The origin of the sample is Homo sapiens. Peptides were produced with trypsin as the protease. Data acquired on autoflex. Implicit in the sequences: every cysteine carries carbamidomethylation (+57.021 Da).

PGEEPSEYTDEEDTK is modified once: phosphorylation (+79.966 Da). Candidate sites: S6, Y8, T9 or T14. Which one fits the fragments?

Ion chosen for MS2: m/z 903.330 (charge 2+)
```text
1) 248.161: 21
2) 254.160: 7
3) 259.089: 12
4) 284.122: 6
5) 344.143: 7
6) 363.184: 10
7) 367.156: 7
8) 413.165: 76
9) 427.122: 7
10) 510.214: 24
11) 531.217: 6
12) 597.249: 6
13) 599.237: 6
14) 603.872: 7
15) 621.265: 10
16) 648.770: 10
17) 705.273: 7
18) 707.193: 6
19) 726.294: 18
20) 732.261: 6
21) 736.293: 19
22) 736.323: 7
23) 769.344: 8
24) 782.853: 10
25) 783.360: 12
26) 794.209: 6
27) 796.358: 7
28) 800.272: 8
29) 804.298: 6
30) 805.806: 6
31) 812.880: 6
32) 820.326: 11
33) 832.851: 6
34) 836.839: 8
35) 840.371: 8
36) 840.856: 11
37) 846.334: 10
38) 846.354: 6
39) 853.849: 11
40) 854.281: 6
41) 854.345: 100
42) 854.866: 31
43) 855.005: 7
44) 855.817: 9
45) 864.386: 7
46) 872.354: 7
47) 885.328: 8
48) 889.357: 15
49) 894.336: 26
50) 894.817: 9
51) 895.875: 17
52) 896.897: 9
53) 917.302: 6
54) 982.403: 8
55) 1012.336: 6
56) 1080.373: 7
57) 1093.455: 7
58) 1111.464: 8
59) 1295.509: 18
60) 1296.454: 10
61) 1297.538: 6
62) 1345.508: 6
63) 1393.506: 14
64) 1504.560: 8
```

The site turns out to be T9: PGEEPSEYT(ph)DEEDTK. Looking at b8 at 889.357 and y7 at 917.302, the match is with T9, not with Y8. T9, not S6, is consistent with b7 at 726.294, b8 at 889.357 and y8 at 1080.373. Placement on T9 fits y2 at 248.161, y3 at 363.184 and y6 at 736.293; placement on T14 does not.

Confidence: 0.99
Peak labels: precursor-H3PO4++ (854.35) | b4 (413.17) | precursor-H2O++ (894.34) | b5 (510.21) | y2 (248.16) | y6 (736.29) | y11-H3PO4 (1295.51) | b7 (726.29) | b8 (889.36) | y11 (1393.51) | EE internal (259.09) | y3 (363.18) | y5 (621.27) | y10 (1296.45) | precursor-NH3++ (894.82) | y12-H2O (1504.56) | y8-H3PO4 (982.40) | y9-H3PO4 (1111.46) | y8 (1080.37) | b3 (284.12) | b12-H3PO4 (1345.51) | y7 (917.30) | y14-H3PO4++ (805.81) | b6 (597.25)